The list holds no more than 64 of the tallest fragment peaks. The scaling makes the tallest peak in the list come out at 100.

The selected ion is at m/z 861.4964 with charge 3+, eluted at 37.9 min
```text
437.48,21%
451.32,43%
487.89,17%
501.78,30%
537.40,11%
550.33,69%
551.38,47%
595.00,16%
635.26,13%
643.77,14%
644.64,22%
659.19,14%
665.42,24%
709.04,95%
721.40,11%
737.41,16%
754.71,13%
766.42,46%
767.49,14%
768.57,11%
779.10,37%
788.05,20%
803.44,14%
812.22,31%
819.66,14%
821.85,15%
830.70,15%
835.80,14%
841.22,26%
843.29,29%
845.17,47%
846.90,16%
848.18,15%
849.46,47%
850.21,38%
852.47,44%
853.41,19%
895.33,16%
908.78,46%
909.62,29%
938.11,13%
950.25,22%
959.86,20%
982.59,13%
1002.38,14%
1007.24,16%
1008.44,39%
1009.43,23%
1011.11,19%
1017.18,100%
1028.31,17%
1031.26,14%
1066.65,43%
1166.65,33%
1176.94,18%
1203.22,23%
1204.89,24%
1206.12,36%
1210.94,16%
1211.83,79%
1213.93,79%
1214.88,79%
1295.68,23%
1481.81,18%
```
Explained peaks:
y_1	451.32
b_3^2	501.78
y_2	550.33
b_5^2	595.00
b_6^2	644.64
y_3	665.42
b_7^2	709.04
b_1 or b_8^2	737.41
y_4	766.42
y_4 isotope	767.49
b_9-18^2	779.10
b_9^2	788.05
b_10^2	845.17
b_11^2	908.78
y_6	1008.44
y_6 isotope	1009.43
b_13^2	1017.18
b_14^2	1066.65
y_8	1166.65
y_9	1295.68
y_11	1481.81
Interpretation: (tmtpro)-K(tmtpro)HQVSVEGTNQTDVK(tmtpro)
Posterior probability: 0.99
Explained intensity: 43% | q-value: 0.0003 | Source protein: Mediator of DNA damage checkpoint protein 1 (MDC1, Q14676) | Position in protein: 540-554 | Taxon: Homo sapiens | Stretches of unproven order: K1-Q3, G8-T9

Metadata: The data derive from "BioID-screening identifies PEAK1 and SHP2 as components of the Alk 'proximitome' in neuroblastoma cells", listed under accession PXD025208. The sample derives from Homo sapiens. Sample conditions: strain: neuroblastoma cell line expressing inducible ALK-BirA*; material: cells; extract: streptavidin pull-down of biotinylated proteins. Digestion of the proteins employed trypsin. The instrument was Orbitrap Fusion Lumos, and the fragmentation method was CID. Fragment m/z values are accurate only to about 0.5.